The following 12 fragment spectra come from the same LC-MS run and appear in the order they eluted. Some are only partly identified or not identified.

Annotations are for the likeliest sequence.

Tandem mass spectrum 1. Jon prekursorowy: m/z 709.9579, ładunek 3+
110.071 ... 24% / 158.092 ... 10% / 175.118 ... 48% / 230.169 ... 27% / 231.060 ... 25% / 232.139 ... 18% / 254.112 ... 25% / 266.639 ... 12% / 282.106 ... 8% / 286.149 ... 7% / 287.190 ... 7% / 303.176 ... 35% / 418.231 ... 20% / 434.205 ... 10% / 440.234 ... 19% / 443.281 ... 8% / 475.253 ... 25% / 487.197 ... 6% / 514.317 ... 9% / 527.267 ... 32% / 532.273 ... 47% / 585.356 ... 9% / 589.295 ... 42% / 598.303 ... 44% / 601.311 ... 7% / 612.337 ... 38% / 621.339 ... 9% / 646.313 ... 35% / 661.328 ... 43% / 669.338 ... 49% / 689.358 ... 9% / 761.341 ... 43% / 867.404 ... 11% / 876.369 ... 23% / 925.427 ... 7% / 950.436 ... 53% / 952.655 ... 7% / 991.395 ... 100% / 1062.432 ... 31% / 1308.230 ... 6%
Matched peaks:
mz,ion
175.12,y(1)
232.14,y(2)
303.18,y(3)
440.23,y(4)
527.27,y(5)
598.30,y(6)
669.34,y(7)
287.19,b(1)
418.23,b(2)
475.25,b(3)
532.27,b(4)
589.30,b(5)
646.31,b(6)
761.34,b(7)
876.37,b(8)
991.40,b(9)
1062.43,b(10)
158.09,y(1)-NH3
286.15,y(3)-NH3
867.40,y(9)-H3PO4
434.21,y(9)-H3PO4(2+)
231.06,int. DD
110.07,H immonium
230.17,cleaved tag
Possible peptides:
- (tmt)-GMGGGGDDDATS(ph)EAASHAGR (high, 95%)
Cleavages seen: 17 of 19 | Species: Chlamydomonas reinhardtii | Precursor neutral mass: 2126.852 Da

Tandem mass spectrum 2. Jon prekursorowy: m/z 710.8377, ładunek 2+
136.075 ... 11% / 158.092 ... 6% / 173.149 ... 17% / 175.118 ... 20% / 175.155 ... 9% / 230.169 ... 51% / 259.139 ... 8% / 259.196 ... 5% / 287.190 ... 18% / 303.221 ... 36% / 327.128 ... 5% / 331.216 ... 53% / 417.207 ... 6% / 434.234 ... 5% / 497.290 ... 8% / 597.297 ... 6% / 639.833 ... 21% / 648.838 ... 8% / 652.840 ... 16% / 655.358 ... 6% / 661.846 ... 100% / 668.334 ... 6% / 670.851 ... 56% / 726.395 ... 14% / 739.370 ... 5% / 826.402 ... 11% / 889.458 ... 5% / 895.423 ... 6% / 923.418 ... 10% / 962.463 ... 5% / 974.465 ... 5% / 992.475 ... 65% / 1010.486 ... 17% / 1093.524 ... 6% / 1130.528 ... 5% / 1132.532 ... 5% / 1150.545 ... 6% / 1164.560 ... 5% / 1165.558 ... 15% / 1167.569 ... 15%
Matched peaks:
mz,ion
175.12,y(1)
434.23,y(4)
597.30,y(5)
668.33,y(6)
739.37,y(7)
826.40,y(8)
331.22,b(1)
158.09,y(1)-NH3
259.14,y(2)-NH3
417.21,y(4)-NH3
895.42,y(9)-H3PO4
992.48,y(10)-H3PO4
497.29,b(3)-H3PO4
655.36,b(5)-H3PO4
726.40,b(6)-H3PO4
889.46,b(7)-H3PO4
303.22,a(1)
661.85,precursor-H3PO4(2+)
136.08,Y immonium
230.17,cleaved tag
Possible peptides:
- (tmt)-TPS(ph)SAAYGTTR (high, 95%)
Cleavages seen: 7 of 10 | Species: Chlamydomonas reinhardtii | Precursor neutral mass: 1419.661 Da

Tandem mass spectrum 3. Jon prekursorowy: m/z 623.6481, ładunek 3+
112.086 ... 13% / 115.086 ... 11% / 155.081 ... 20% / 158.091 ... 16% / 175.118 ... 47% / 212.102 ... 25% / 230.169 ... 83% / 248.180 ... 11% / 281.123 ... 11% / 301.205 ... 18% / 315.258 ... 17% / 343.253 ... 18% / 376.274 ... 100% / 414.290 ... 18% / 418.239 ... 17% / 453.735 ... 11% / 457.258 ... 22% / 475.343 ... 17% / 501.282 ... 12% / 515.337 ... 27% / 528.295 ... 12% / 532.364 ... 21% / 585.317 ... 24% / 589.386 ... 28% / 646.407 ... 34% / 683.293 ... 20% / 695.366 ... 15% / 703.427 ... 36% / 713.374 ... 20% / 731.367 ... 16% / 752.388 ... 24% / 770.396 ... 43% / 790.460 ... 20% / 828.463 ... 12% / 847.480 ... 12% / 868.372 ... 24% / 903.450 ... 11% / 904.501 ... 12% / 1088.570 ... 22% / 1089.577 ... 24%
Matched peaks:
mz,ion
376.27,y(1)
475.34,y(2)
532.36,y(3)
589.39,y(4)
646.41,y(5)
703.43,y(6)
790.46,y(7)
847.48,y(8)
904.50,y(9)
501.28,y(10)(2+)
301.21,b(1)
683.29,b(5)
868.37,b(8)
515.34,y(3)-NH3
457.26,b(3)-H3PO4
528.30,b(4)-H3PO4
585.32,b(5)-H3PO4
713.37,b(7)-H3PO4
770.40,b(8)-H3PO4
155.08,int. GP
212.10,int. GGP
230.17,cleaved tag
Possible peptides:
- (tmt)-ASS(ph)AGAGGPGGSGGGGVK(tmt) (moderate, 65%)
- (tmt)-AS(ph)SAGAGGPGGSGGGGVK(tmt) (very low, 35%)
Localization is not certain.
Species: Chlamydomonas reinhardtii | Precursor neutral mass: 1867.922 Da
Looks chimeric with: (tmt)-LATPSEATAR/2 at m/z 623.35, with y(1) 175.12, b(2) 414.29, y(4) 418.24, y(7) 731.37, b(6) 828.46, y(9) 903.45

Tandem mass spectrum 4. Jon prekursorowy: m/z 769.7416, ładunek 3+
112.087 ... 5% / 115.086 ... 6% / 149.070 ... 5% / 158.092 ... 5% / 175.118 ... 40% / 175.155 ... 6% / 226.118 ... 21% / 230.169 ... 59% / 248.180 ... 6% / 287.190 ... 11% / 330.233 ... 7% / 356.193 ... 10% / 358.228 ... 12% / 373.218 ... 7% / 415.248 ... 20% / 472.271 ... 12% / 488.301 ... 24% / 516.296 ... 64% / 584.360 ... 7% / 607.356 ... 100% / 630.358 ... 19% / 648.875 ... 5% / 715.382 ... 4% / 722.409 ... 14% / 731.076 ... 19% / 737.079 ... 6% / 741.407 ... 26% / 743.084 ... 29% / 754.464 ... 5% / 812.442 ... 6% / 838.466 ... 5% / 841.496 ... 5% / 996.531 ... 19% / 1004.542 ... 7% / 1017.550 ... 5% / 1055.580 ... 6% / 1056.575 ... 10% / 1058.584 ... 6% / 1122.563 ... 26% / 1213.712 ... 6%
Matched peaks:
mz,ion
175.12,y(1)
373.22,y(3)
630.36,y(6)
1213.71,y(9)
607.36,y(9)(2+)
287.19,b(1)
358.23,b(2)
415.25,b(3)
516.30,b(4)
741.41,b(6)
812.44,b(7)
158.09,y(1)-NH3
356.19,y(3)-NH3
648.88,y(10)-H3PO4(2+)
996.53,b(9)-H3PO4
330.23,a(2)
488.30,a(4)
737.08,precursor-H3PO4(3+)
226.12,int. PQ
584.36,int. PK(tmt)E
754.46,int. PK(tmt)EVA
841.50,int. PK(tmt)EVAS
112.09,R-NH3 immonium
230.17,cleaved tag
Possible peptides:
- (tmt)-GAGTPQATT(ph)PK(tmt)EVASPTR (high, 95%)
Cleavages seen: 10 of 17 | Species: Chlamydomonas reinhardtii | Precursor neutral mass: 2306.203 Da

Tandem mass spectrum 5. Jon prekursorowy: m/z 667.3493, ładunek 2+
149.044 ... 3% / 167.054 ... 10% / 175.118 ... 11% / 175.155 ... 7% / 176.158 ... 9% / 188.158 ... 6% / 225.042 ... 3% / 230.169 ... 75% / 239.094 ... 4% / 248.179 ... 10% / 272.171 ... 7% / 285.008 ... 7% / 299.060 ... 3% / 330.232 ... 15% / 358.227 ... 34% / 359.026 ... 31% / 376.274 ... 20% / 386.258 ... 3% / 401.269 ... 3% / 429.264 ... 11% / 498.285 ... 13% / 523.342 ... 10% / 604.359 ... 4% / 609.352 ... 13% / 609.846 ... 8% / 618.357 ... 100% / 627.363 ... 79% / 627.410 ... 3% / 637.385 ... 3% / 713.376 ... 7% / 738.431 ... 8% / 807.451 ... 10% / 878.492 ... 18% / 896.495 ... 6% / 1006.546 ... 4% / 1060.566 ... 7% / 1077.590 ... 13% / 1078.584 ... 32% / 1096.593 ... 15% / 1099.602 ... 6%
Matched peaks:
mz,ion
376.27,y(1)
523.34,y(2)
637.39,y(3)
738.43,y(4)
358.23,b(1)
429.26,b(2)
807.45,y(5)-H3PO4
878.49,y(6)-H3PO4
498.29,b(3)-H3PO4
713.38,b(5)-H3PO4
330.23,a(1)
401.27,a(2)
618.36,precursor-H3PO4(2+)
230.17,cleaved tag
Possible peptides:
- (tmt)-QAS(ph)TNFK(tmt) (very high, 99%)
Cleavages seen: 6 of 6 | Species: Chlamydomonas reinhardtii | Precursor neutral mass: 1332.684 Da

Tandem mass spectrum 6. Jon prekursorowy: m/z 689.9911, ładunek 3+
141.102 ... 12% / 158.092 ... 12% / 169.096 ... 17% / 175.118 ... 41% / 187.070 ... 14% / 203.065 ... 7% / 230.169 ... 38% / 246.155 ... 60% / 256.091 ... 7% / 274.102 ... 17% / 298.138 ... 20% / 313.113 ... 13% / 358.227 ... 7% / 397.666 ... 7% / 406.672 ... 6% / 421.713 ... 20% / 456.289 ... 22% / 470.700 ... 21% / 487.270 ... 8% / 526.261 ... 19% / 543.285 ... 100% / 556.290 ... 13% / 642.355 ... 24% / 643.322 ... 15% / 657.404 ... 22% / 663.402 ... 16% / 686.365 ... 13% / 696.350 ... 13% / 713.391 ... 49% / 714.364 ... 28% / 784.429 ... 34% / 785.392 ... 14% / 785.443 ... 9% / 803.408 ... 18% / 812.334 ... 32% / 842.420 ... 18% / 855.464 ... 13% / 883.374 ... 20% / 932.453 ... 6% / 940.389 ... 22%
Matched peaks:
mz,ion
175.12,y(1)
246.16,y(2)
543.29,y(5)
642.36,y(6)
713.39,y(7)
784.43,y(8)
855.46,y(9)
358.23,b(1)
487.27,b(2)
812.33,b(5)
883.37,b(6)
940.39,b(7)
158.09,y(1)-NH3
526.26,y(5)-NH3
556.29,b(3)-H3PO4
643.32,b(4)-H3PO4
714.36,b(5)-H3PO4
785.39,b(6)-H3PO4
842.42,b(7)-H3PO4
141.10,int. PA-CO
169.10,int. PA
187.07,int. DA
203.07,int. SD
256.09,int. ASD-H2O
274.10,int. ASD
298.14,int. PAE
230.17,cleaved tag
Possible peptides:
- (tmt)-QES(ph)SAAGASDAAAVPAEAR (high, 90%)
- (tmt)-QESS(ph)AAGASDAAAVPAEAR (very low, 5%)
Localization is not certain.
Cleavages seen: 12 of 18 | Species: Chlamydomonas reinhardtii | Precursor neutral mass: 2066.951 Da

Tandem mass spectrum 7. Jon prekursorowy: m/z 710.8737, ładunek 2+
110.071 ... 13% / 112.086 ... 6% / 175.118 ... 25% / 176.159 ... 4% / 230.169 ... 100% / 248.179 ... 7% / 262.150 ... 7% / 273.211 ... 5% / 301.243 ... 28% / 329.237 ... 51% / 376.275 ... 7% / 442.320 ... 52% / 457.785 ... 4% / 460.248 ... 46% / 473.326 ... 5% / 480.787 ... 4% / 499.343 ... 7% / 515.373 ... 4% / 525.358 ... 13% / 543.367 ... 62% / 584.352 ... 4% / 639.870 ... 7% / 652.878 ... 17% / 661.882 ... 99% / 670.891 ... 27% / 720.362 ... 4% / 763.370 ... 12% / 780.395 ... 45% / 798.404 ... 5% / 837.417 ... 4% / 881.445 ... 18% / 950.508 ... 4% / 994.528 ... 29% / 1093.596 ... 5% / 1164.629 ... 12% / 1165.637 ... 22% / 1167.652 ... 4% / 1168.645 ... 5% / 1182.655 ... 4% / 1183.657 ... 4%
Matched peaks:
mz,ion
175.12,y(1)
262.15,y(2)
460.25,y(4)
329.24,b(1)
442.32,b(2)
543.37,b(3)
780.40,y(8)-H3PO4
881.45,y(9)-H3PO4
994.53,y(10)-H3PO4
525.36,b(3)-H2O
301.24,a(1)
515.37,a(3)
661.88,precursor-H3PO4(2+)
112.09,R-NH3 immonium
230.17,cleaved tag
Possible peptides:
- (tmt)-VLTPPGS(ph)PTSR (very high, 99%)
Cleavages seen: 6 of 10 | Species: Chlamydomonas reinhardtii | Precursor neutral mass: 1419.733 Da

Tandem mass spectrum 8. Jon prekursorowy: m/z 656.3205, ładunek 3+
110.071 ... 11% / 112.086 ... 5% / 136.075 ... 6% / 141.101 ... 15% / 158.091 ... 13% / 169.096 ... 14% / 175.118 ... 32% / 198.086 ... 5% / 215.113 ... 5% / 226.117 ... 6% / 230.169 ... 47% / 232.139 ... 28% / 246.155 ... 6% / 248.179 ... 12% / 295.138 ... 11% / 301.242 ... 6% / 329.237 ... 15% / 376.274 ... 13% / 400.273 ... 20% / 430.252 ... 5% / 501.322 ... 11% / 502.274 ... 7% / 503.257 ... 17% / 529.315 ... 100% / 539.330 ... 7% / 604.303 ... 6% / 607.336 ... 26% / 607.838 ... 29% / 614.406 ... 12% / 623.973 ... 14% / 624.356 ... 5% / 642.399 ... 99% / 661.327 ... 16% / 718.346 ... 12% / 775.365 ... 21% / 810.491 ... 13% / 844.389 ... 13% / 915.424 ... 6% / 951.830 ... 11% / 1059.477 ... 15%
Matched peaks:
mz,ion
175.12,y(1)
232.14,y(2)
503.26,y(5)
604.30,y(6)
661.33,y(7)
718.35,y(8)
775.37,y(9)
329.24,b(1)
400.27,b(2)
529.32,b(3)
642.40,b(4)
810.49,b(6)
158.09,y(1)-NH3
215.11,y(2)-NH3
844.39,y(10)-H3PO4
915.42,y(11)-H3PO4
1059.48,y(13)-H3PO4
301.24,a(1)
501.32,a(3)
614.41,a(4)
141.10,int. PA-CO
169.10,int. PA
226.12,int. PAG
112.09,R-NH3 immonium
230.17,cleaved tag
Possible peptides:
- (tmt)-VAELPAGSAS(ph)GGGTAAEGR (high, 95%)
Cleavages seen: 12 of 18 | Species: Chlamydomonas reinhardtii | Precursor neutral mass: 1965.940 Da

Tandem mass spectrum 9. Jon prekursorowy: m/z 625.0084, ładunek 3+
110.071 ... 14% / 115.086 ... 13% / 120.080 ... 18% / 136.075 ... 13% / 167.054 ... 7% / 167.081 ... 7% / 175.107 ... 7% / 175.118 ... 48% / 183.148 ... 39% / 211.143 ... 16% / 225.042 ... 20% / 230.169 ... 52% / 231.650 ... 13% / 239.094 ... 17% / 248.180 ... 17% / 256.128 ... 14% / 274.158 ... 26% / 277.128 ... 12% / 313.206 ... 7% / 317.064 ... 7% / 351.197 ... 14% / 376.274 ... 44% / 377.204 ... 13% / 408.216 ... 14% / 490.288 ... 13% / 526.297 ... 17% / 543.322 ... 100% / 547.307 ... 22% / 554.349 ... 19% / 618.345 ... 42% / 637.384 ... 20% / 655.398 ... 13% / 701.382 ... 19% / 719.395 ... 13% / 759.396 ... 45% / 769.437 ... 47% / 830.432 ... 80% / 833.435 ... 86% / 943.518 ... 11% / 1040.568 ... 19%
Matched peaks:
mz,ion
175.12,y(1)
543.32,y(5)
759.40,y(7)
830.43,y(8)
943.52,y(9)
1040.57,y(10)
377.20,b(1)
490.29,b(2)
547.31,b(3)
618.35,b(4)
719.40,b(5)
833.44,b(6)
526.30,y(5)-NH3
554.35,b(4)-CH4SO
655.40,b(5)-CH4SO
701.38,b(5)-H2O
769.44,b(6)-CH4SO
183.15,int. PL-CO
211.14,int. PL
256.13,int. PGT
230.17,cleaved tag
Possible peptides:
- (tmt)-M(ox)IGATNPLASEPGTIR (very high, 99%)
Cleavages seen: 11 of 15 | Precursor neutral mass: 1872.003 Da

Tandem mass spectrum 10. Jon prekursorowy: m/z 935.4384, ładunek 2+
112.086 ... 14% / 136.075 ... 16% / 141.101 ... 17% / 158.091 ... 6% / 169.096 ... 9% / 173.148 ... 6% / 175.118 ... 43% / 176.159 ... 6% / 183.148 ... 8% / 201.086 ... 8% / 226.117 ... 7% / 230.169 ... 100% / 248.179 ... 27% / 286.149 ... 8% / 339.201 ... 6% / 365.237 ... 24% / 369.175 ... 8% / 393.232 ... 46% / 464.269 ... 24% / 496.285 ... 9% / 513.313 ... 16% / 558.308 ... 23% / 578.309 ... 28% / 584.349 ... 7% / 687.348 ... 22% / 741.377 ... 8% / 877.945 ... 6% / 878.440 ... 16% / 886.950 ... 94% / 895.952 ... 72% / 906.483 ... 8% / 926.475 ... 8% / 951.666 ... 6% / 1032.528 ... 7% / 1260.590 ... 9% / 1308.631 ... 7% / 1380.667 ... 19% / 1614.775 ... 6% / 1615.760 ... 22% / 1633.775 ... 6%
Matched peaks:
mz,ion
175.12,y(1)
513.31,y(4)
584.35,y(5)
393.23,b(1)
464.27,b(2)
578.31,b(3)
741.38,b(4)
158.09,y(1)-NH3
286.15,y(2)-NH3
496.29,y(4)-NH3
1308.63,y(12)-H3PO4
365.24,a(1)
339.20,int. PLQ
112.09,R-NH3 immonium
136.08,Y immonium
230.17,cleaved tag
Possible peptides:
- (tmt)-YANYGS(ph)GTYAPLQR (moderate, 75%)
- (tmt)-YANYGSGT(ph)YAPLQR (very low, 20%)
Localization is not certain.
Precursor neutral mass: 1868.862 Da

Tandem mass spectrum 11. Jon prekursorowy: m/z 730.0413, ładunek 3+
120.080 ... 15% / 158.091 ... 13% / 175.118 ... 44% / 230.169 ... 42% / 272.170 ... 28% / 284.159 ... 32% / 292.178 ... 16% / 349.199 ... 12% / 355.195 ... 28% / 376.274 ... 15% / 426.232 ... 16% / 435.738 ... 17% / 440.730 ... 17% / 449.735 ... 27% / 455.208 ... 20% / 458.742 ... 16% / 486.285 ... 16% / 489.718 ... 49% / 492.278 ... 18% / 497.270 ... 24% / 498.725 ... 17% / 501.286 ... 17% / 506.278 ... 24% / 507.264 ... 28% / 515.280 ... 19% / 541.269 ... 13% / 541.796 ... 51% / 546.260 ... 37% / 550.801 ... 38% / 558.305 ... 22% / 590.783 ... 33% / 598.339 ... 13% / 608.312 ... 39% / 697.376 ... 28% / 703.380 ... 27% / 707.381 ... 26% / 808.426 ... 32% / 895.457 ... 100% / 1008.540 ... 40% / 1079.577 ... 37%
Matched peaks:
mz,ion
175.12,y(1)
507.26,y(5)
608.31,y(6)
707.38,y(7)
808.43,y(8)
895.46,y(9)
1008.54,y(10)
1079.58,y(11)
697.38,y(14)(2+)
455.21,b(5)(2+)
498.73,b(6)(2+)
590.78,b(8)(2+)
158.09,y(1)-NH3
292.18,b(3)-H3PO4(2+)
349.20,b(4)-H3PO4(2+)
449.74,b(6)-H3PO4(2+)
489.72,b(6)-H2O(2+)
506.28,b(7)-H3PO4(2+)
546.26,b(7)-H2O(2+)
541.80,b(8)-H3PO4(2+)
598.34,b(9)-H3PO4(2+)
120.08,F immonium
230.17,cleaved tag
Possible peptides:
- (tmt)-QRS(ph)NNSLAISTVTGFAGR (very high, 98%)
Cleavages seen: 11 of 17 | Species: Chlamydomonas reinhardtii | Precursor neutral mass: 2187.102 Da

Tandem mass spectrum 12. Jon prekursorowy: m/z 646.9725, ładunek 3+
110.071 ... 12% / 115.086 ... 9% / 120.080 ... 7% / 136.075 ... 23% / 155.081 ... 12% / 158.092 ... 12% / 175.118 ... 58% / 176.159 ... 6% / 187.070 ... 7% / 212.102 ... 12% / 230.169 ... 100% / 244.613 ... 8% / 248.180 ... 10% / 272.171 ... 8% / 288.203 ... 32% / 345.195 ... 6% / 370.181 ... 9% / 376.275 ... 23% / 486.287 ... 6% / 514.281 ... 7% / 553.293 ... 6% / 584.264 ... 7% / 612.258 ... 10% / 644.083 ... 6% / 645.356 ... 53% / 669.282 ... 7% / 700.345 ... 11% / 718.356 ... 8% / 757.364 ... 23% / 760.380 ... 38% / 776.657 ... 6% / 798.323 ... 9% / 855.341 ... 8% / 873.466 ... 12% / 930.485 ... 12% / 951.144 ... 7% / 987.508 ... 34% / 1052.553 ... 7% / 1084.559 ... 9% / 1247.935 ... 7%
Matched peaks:
mz,ion
175.12,y(1)
288.20,y(2)
645.36,y(5)
760.38,y(6)
873.47,y(7)
930.49,y(8)
987.51,y(9)
1084.56,y(10)
612.26,b(4)
669.28,b(5)
798.32,b(6)
855.34,b(7)
158.09,y(1)-NH3
514.28,b(4)-H3PO4
700.35,b(6)-H3PO4
757.36,b(7)-H3PO4
584.26,a(4)
155.08,int. GP
187.07,int. GE
212.10,int. GPG
230.17,cleaved tag
Possible peptides:
- (tmt)-SS(ph)GAGEGPGGLDVEELR (moderate, 65%)
- (tmt)-S(ph)SGAGEGPGGLDVEELR (very low, 35%)
Localization is not certain.
Species: Chlamydomonas reinhardtii | Precursor neutral mass: 1937.896 Da

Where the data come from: Source species: Chlamydomonas reinhardtii. Protease for the digest: trypsin. Frag. method: HCD.